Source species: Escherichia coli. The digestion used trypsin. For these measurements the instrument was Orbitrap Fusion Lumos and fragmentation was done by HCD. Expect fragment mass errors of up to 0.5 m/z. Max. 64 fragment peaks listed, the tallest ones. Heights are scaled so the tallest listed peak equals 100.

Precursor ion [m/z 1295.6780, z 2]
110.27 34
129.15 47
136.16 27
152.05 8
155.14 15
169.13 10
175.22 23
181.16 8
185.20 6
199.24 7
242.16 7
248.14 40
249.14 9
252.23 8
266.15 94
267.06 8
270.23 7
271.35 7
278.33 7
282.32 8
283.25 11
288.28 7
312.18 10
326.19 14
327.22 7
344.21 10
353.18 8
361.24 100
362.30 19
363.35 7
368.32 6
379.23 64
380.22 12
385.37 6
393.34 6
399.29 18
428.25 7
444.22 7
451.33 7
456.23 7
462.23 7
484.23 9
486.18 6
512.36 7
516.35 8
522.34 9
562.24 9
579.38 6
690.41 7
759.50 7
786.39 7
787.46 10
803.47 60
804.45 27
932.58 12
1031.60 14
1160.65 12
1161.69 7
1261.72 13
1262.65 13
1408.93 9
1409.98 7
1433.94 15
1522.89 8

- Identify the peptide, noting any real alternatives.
  #1 HKIPTAEYQNFTEVEPALAYLR [90%]

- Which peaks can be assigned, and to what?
  136.16 immonium Y; 175.22 y1; 248.14 b2-H2O; 266.15 b2; 270.23 y2-H2O; 288.28 y2; 361.24 b3-H2O; 379.23 b3; 380.22 b3 iso1; 451.33 y3; 522.34 y4; 759.50 b7-H2O; 786.39 y7-NH3; 803.47 y7; 804.45 y7 iso1; 932.58 y8; 1031.60 y9; 1160.65 y10; 1161.69 y10 iso1; 1261.72 y11; 1262.65 y11 iso1; 1408.93 y12; 1409.98 y12 iso1; 1522.89 y13

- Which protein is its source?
  Phosphoribosylamine--glycine ligase (purD, P15640), residues 115 to 136.

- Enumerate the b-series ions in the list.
  b2 and b3.